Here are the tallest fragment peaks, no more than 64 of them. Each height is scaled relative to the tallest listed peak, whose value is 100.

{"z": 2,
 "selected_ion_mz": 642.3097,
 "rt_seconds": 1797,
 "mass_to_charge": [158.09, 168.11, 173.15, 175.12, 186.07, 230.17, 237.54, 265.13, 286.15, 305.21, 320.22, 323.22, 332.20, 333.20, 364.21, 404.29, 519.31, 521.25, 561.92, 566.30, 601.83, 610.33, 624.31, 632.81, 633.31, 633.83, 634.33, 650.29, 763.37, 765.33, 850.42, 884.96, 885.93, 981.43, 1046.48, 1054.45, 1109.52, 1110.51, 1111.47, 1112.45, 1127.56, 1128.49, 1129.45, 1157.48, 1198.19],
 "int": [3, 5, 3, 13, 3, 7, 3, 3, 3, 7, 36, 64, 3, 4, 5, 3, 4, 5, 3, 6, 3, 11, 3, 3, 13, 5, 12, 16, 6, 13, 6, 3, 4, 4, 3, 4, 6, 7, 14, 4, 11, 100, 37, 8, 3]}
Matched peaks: 175.12 y1 +R, 521.25 y4 +SMQ, 650.29 y5 +E, 765.33 y6 +D, 404.29 b1 +[TMTpro]-V, 519.31 b2 +D, 634.33 b3 +D, 763.37 b4 +E, 850.42 b5 +S, 981.43 b6 +M, 1109.52 b7 +Q, 158.09 y1-NH3, 286.15 y2-NH3, 633.31 parent-H2O(2+), 305.21 tag ion
ID: [TMTpro]-VDDESMQR
P(correct): 0.99
Modified residues: a TMTpro tag on the N-terminus | Share of listed intensity explained: 24% | Backbone bonds with an ion: 7 of 7 | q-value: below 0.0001 | Observed mass: 1282.605 Da | Order taken from the database: none

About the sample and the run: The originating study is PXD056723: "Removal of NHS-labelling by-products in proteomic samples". Organisms in this study: Homo sapiens and Bos taurus. Sample details: strain: Expi293; material: cell line tryptic peptides; treatment: Tris quench. Proteolytic enzyme: trypsin. Fragmentation: HCD; instrument: Orbitrap Ascend.